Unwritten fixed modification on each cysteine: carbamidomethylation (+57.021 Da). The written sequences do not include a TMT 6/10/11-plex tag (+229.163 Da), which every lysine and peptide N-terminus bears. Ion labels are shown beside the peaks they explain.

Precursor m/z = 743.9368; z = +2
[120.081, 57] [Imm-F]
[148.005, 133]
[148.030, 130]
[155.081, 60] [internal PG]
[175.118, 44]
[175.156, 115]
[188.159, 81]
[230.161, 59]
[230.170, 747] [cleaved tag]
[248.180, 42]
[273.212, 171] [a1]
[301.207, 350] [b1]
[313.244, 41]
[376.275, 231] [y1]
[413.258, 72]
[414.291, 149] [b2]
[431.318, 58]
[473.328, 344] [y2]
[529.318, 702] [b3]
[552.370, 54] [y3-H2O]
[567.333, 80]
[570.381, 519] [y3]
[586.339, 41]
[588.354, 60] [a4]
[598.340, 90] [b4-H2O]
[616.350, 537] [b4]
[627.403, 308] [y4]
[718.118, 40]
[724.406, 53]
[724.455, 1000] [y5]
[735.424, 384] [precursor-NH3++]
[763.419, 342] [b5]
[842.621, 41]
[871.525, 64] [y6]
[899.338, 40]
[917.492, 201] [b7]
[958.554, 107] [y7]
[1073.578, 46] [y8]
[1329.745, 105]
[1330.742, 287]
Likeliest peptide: ALDSFPGPPK
Est. probability: 99%
Also possible: none found
PTMs: only the fixed ones
Error: -0.4 ppm
Matched intensity: 82%
Bonds covered: 9 of 9
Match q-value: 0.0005
From protein: Cytochrome P450 4B1 (Cyp4b1, Q64462)
Protein positions: 42-51
Taxon: Mus musculus
Neutral mass: 1485.859 Da

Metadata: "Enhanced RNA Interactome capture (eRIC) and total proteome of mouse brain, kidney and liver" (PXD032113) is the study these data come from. Source organism: Mus musculus. Recorded for this sample: strain: C57BL/6J; genotype: wild type. Cleavage enzyme: trypsin. Data were collected on Orbitrap Fusion Lumos.